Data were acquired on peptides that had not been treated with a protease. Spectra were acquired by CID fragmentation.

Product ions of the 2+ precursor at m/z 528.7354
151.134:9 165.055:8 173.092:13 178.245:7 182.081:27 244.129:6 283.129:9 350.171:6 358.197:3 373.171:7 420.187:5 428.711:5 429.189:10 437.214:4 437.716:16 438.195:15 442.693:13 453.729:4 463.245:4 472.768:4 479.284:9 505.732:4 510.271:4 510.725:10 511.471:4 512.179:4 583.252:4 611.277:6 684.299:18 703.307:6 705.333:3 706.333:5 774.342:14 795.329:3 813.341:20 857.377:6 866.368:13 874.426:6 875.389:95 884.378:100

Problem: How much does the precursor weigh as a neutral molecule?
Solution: 1055.456 Da, where the mass equals 2 times (m/z − 1.00728).

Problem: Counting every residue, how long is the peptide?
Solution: A total of 9 residues.

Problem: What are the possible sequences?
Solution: TAAETHYTY (99%)

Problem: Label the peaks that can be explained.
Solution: 173.09 = b2, 182.08 = y1, 244.13 = b3, 283.13 = y2, 373.17 = b4, 429.19 = b8-H2O²⁺, 438.20 = b8²⁺, 442.69 = y7²⁺, 583.25 = y4, 611.28 = b6, 684.30 = y5, 774.34 = b7, 795.33 = y6-H2O, 813.34 = y6, 857.38 = b8-H2O, 866.37 = y7-H2O, 875.39 = b8, 884.38 = y7

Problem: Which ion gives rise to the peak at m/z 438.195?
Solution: The peak at m/z 438.195 is b8²⁺: the first 8 residues (TAAETHYT), charge 2+.

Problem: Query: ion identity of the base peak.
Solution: What appears at m/z 884.378 is y7, namely the last 7 residues (AETHYTY), charge 1+.